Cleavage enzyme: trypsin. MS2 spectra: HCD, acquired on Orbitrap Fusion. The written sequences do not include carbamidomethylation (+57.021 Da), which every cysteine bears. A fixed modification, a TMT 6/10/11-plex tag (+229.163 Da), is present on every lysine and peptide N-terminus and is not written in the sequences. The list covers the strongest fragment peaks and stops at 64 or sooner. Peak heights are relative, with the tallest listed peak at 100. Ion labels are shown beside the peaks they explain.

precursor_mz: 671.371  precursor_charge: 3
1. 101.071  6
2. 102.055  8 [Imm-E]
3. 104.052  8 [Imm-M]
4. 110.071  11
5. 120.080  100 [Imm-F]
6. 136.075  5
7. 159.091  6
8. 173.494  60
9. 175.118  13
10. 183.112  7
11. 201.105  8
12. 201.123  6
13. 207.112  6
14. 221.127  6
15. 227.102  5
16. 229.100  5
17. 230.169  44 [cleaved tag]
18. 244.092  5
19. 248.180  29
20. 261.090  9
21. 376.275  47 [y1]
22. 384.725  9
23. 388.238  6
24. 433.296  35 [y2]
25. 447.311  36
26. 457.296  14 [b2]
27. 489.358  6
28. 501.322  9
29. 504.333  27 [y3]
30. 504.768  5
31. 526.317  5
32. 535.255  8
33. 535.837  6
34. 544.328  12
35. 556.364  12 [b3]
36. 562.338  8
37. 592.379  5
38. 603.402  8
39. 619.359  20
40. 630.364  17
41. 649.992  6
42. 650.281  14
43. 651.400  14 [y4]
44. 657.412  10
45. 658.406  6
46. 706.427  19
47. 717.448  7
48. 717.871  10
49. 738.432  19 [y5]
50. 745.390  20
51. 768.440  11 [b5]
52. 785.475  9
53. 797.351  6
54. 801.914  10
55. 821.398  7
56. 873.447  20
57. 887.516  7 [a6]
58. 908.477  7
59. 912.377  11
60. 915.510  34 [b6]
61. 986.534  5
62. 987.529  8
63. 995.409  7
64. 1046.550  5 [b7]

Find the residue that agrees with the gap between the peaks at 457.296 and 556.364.
The gap amounts to 99.068; the matching residue is valine (V) at residue mass 99.068.

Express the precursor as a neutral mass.
2011.091 Da [(m/z − 1.00728) × 3].

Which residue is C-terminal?
Lysine, K.

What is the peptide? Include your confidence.
NLVDPFMEVSFAGK - 99%

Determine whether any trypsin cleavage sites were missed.
No.

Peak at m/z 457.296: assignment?
m/z 457.296 is labelled b2, which refers to the first 2 residues (NL), charge 1+.

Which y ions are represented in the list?
y1, y2, y3, y4 and y5.

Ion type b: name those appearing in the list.
b2, b3, b5, b6 and b7.